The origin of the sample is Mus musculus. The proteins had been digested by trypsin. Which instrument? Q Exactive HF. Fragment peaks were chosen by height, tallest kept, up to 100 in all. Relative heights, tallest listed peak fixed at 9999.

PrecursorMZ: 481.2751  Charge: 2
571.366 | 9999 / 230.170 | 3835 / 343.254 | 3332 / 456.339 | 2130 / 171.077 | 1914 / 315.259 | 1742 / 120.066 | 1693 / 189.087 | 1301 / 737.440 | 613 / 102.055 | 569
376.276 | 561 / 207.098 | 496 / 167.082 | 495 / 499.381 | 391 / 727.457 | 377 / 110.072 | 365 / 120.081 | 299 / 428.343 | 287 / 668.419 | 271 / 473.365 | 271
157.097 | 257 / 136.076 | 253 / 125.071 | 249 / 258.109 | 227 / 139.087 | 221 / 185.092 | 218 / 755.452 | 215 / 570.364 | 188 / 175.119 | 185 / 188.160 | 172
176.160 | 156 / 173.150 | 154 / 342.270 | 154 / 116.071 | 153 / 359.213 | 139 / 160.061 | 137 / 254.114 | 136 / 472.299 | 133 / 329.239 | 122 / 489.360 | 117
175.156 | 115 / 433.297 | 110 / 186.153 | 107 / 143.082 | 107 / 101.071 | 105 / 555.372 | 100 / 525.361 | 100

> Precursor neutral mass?
(m/z − 1.00728) × 2 = 960.536 Da.

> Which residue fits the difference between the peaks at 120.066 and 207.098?
The gap is 87.032, which matches serine (S), residue mass 87.032.

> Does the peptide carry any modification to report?
Yes, the peptide is modified: a TMT 6/10/11-plex tag on the N-terminus.

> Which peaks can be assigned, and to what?
y1 +T at 120.07 | y2 +S at 207.10 | b1 +[TMT6plex]-I at 343.25 | b2 +L at 456.34 | b3 +D at 571.37 | b4 +P at 668.42 | b5 +S at 755.45 | y1-H2O at 102.06 | y2-H2O at 189.09 | b5-H2O at 737.44 | a1 at 315.26 | a2 at 428.34 | a5 at 727.46 | int PS-CO at 157.10 | int PS-H2O at 167.08 | int PS at 185.09 | intact tag at 230.17

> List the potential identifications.
[TMT6plex]-ILDPSST
Reliability: 0.95

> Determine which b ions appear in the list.
b1, b2, b3, b4 and b5.

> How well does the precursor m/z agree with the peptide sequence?
Theoretical m/z 481.2738; mass error +2.7 ppm.